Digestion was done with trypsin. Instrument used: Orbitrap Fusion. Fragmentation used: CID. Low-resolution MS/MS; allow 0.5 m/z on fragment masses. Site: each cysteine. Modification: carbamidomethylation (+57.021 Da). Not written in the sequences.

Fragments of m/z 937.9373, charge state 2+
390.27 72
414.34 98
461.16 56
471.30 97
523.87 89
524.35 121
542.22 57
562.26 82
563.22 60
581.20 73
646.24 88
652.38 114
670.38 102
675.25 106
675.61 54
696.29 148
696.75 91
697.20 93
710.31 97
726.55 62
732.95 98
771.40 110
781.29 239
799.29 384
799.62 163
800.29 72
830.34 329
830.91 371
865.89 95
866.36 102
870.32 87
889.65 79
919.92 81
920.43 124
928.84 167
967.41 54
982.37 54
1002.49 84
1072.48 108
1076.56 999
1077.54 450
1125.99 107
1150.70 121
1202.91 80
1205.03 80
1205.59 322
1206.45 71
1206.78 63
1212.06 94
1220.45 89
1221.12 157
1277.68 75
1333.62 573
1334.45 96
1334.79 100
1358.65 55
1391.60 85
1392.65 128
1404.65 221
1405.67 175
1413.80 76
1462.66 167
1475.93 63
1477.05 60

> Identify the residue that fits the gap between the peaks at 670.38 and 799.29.
The peaks are 128.91 apart, matching glutamate (E) with residue mass 129.04.

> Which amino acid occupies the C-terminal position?
K (lysine).

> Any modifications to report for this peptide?
Negative.

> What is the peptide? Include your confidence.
{"GSAPSAAGAEPAFDEAADLK": 0.99}

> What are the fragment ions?
471.30 b6, 524.35 b7-H2O, 542.22 b7, 581.20 b8-H2O, 646.24 y6, 652.38 b9-H2O, 670.38 b9, 771.40 a10, 781.29 b10-H2O, 799.29 b10, 830.34 y17²⁺, 865.89 y18²⁺, 928.84 p-H2O²⁺, 967.41 b12, 1076.56 y10, 1077.54 y10 13C, 1205.59 y11, 1206.45 y11 13C, 1333.62 y13, 1334.45 y13 13C, 1358.65 b15, 1404.65 y14, 1405.67 y14 13C

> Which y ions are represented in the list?
y6, y10, y11, y13, y14, y17 and y18.